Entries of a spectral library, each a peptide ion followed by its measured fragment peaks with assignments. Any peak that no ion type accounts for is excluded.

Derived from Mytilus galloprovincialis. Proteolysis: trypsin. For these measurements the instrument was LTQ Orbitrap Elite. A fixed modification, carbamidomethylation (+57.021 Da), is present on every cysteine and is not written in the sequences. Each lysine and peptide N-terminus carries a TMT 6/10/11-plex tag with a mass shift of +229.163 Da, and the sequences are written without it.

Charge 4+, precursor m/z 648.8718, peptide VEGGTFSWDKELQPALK
120.081:37 (imm(F)) | 159.092:25 (imm(W)) | 230.170:100 (tag ion) | 376.275:31 (y1)
487.307:10 (a3) | 489.360:31 (y2) | 560.397:15 (y3) | 572.324:9 (b4)
602.334:14 (internal DKE) | 645.376:13 (a5) | 655.359:18 (b5-H2O) | 657.451:47 (y4)
673.372:35 (b5) | 728.454:9 (internal KELQ) | 820.440:13 (b6) | 847.946:8 (b11++)
Confidence in the match: 0.99

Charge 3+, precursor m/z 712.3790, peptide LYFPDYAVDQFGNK
120.081:17 (imm(F)) | 136.076:58 (imm(Y)) | 213.087:13 (internal PD) | 230.170:32 (tag ion)
315.259:9 (a1) | 343.254:18 (b1) | 376.275:10 (y1) | 478.322:6 (a2)
490.319:8 (y2) | 506.317:37 (b2) | 530.313:5 (y3-NH3) | 547.340:34 (y3)
625.389:9 (a3) | 653.386:47 (b3) | 694.407:17 (y4) | 805.437:6 (y5-NH3)
865.467:100 (b5) | 937.492:4 (y6) | 1000.537:9 (a6) | 1028.527:19 (b6)
1099.561:10 (b7)
Confidence in the match: 0.99

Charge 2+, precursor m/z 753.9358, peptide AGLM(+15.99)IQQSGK
230.168:100 (tag ion) | 273.210:26 (a1) | 301.206:20 (b1) | 358.226:23 (b2)
376.273:16 (y1) | 433.294:20 (y2) | 443.314:42 (a3) | 471.309:31 (b3)
520.325:27 (y3) | 554.346:32 (b4-CH4SO) | 618.343:10 (b4) | 648.380:20 (y4)
667.428:13 (b5-CH4SO) | 721.933:9 (precursor-CH4SO++) | 776.439:35 (y5) | 795.484:18 (b6-CH4SO)
923.541:9 (b7-CH4SO)
Confidence in the match: 0.99